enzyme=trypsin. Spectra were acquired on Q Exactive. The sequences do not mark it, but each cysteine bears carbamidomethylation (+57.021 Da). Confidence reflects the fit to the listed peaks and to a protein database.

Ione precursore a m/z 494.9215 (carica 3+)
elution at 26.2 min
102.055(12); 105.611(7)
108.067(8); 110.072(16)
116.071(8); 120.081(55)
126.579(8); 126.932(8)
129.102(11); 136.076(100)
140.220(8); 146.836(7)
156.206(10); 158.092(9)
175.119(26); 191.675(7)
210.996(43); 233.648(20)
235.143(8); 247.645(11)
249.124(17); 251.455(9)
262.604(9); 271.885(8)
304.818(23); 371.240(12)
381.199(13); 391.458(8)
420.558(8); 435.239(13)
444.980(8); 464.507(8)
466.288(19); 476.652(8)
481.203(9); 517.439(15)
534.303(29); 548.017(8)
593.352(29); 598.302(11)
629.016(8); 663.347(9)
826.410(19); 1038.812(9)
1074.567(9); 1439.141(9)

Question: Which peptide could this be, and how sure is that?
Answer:
#1 RHSLVYEYIM(+15.99)R (99%)

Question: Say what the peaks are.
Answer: {"136.076": "immonium Y", "593.352": "b5", "534.303": "y4-CH4SO", "175.119": "y1", "826.410": "y6-CH4SO", "110.072": "immonium H", "381.199": "b3", "435.239": "y3", "102.055": "immonium E", "371.240": "y3-CH4SO", "598.302": "y4", "247.645": "b4++", "663.347": "y5-CH4SO", "158.092": "y1-NH3"}

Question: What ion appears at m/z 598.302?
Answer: The signal at m/z 598.302 is annotated y4: the last 4 residues (YIMR), charge 1+.